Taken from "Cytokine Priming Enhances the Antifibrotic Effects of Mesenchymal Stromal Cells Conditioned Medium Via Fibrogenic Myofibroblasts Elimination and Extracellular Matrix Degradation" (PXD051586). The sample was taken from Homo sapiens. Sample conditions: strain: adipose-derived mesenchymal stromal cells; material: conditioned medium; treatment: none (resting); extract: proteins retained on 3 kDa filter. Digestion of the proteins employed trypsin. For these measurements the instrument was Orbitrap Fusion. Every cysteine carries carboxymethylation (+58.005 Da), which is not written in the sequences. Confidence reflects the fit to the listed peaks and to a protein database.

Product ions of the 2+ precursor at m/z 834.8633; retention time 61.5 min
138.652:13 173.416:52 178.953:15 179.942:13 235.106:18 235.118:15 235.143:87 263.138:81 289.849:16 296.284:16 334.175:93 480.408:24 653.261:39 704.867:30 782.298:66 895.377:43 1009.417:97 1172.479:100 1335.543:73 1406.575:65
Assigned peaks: YA internal = 235.11 | a2 = 235.14 | b2 = 263.14 | b3 = 334.18 | y5 = 653.26 | y6 = 782.30 | y7 = 895.38 | y8 = 1009.42 | y9 = 1172.48 | y10 = 1335.54 | y11 = 1406.58
Potential peptides:
#1 VYAYYNLEESCTR 0.99
Theoretical neutral mass: 1667.7137 Da
Precursor mass error: -1.0 ppm
Protein: Complement C3 (C3, P01024)
Position in protein: 1479-1491
Stretches of unproven order: V1-Y2, E9-R13